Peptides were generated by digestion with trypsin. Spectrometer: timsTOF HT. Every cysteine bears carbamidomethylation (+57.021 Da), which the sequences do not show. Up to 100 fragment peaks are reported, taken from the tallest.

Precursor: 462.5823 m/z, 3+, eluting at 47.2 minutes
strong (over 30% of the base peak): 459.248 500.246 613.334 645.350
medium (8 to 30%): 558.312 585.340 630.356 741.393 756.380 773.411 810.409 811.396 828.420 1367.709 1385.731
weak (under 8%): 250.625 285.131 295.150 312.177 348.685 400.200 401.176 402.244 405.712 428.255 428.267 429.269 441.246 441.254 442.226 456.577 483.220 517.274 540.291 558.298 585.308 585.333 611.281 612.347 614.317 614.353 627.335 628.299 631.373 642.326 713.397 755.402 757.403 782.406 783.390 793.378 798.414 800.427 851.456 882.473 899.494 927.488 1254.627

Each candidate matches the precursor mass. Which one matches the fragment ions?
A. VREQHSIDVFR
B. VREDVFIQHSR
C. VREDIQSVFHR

VREDIQSVFHR, candidate C. Count of matched b and y ions: 0 for A, 2 for B and 11 for C.

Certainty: 99%
Ions assigned: {"b4": 500.246, "y5": 645.350, "y3": 459.248, "b5": 613.334, "b6": 741.393, "y6-NH3": 756.380, "y4": 558.312, "b7": 828.420, "precursor": 1385.731, "b7-H2O": 810.409, "b7-NH3": 811.396, "y6": 773.411, "y2": 312.177, "y5-H2O": 627.335, "b8": 927.488, "a7": 800.427, "precursor-H2O^3": 456.577, "y6-H2O": 755.402, "a6": 713.397, "y2-NH3": 295.150, "b7-H2O^2": 405.712, "a8": 899.494, "a5": 585.333, "int. RED": 401.176, "b4-NH3": 483.220, "y3-NH3": 442.226, "b4^2": 250.625}